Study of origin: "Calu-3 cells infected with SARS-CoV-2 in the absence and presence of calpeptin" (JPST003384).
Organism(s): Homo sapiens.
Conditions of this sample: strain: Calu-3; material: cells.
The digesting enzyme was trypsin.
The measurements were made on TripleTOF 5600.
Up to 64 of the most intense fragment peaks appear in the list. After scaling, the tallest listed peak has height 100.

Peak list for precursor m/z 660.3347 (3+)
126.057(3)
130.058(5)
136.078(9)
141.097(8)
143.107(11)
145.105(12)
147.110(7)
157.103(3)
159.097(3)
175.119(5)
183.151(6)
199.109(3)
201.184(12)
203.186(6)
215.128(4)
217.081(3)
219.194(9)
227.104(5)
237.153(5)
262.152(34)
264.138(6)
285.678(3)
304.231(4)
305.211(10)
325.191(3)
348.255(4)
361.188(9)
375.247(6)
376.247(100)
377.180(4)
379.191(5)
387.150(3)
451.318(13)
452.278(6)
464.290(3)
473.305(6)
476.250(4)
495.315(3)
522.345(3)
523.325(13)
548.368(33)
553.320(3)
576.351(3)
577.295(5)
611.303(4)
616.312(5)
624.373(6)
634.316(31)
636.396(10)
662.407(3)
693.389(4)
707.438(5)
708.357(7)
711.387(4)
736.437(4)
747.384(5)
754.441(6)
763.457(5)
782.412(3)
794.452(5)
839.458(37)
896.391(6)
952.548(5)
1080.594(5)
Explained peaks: y1 +R = 175.119; y2 +S = 262.152; y3 +D = 377.180; y4 +V = 476.250; y5 +T = 577.295; y6 +G = 634.316; y8 +C[Methylthio]I = 896.391; b1 +[iTRAQ8plex]-A = 376.247; b2 +P = 473.305; b5 +PPS = 754.441; y6-H2O = 616.312; b5-H2O = 736.437; a1 = 348.255; int(PPSLTD) = 611.303; whole tag = 305.211
Likeliest peptide: [iTRAQ8plex]-APPPSLTDC[Methylthio]IGTVDSR - 99%
Molecular formula: C76[13C]7H139N22[15N]O28S2
Mass error: +0.8 ppm
Matched intensity: 40%
Cleavages seen: 10 of 15
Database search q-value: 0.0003
Source protein: Charged multivesicular body protein 5 (CHMP5, Q9NZZ3)
Taxon: Homo sapiens
Precursor neutral mass: 1977.982 Da
Residues the ladder does not order: P3-S5, L6-D8, C9-I10